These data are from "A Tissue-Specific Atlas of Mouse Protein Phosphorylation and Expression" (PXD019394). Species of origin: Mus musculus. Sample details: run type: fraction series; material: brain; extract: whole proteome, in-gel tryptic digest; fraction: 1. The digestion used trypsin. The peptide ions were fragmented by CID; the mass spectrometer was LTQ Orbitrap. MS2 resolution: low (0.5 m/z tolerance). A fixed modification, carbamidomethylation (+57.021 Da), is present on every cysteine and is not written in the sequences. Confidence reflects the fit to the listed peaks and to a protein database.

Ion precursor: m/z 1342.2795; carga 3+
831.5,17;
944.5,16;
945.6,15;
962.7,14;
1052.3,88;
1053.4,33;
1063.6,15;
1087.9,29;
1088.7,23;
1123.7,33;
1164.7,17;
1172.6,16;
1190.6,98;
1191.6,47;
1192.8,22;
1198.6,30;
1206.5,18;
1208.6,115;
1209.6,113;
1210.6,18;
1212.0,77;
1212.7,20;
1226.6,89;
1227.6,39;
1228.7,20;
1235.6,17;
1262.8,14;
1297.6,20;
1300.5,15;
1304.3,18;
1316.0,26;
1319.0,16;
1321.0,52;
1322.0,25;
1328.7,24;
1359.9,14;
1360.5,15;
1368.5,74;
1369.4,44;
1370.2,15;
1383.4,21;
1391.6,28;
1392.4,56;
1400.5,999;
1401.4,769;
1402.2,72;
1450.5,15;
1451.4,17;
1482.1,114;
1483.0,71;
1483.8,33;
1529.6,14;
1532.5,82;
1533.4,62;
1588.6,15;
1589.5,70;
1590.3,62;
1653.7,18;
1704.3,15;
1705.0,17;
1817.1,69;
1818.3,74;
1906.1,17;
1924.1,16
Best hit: TYGAPETELTYPPNM(ox)VAAPLAEEEHVSSATSITECDK [probable, 90%]
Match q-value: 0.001 | Protein match: Microtubule-associated protein 1A (Map1a, Q9QYR6) | Measured neutral mass: 4023.817 Da | Order not shown by the fragments: T1-A4, P5-L9, P12-A18, P19-K37
Labelled peaks: 1052.3 is y19++, 1208.6 is b11-H2O, 1226.6 is b11, 1227.6 is b11 isotope, 1400.5 is y26++, 1482.1 is y27++, 1532.5 is y28++, 1817.1 is y33++